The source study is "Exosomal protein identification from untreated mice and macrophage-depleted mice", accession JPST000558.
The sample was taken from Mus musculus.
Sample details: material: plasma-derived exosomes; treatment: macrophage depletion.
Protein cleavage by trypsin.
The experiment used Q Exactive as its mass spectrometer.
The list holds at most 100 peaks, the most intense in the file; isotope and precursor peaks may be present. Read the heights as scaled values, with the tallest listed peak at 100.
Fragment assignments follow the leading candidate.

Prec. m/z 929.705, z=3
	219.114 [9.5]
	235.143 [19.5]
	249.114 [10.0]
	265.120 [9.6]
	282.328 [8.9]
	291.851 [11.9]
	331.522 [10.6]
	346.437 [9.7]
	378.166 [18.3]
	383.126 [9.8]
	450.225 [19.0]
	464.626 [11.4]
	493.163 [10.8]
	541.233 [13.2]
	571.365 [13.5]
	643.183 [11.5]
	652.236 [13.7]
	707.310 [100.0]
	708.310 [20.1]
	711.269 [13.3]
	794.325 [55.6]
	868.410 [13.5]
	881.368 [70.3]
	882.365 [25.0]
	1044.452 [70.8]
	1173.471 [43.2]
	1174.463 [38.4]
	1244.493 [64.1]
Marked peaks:
219.114	internal AF
235.143	a2
378.166	b3
450.225	y4
493.163	internal TDEM(ox)
541.233	b4
707.310	y6
708.310	y6 isotope
794.325	y7
881.368	y8
882.365	y8 isotope
1044.452	y9
1173.471	y10
1244.493	y11
Possible peptides: {"VYDYYETDEM(ox)AFAEYSSPC(cam)STDK": "90%"}
Modified residues: oxidation on M10 and carbamidomethylation on C19; Chemical formula: C121H167N25O47S2; Matched intensity: 74%; Bond coverage: 9 of 22; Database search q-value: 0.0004; Order not fixed by the main ion series: V1-D3, Y5-F12, P18-C19, S20-K23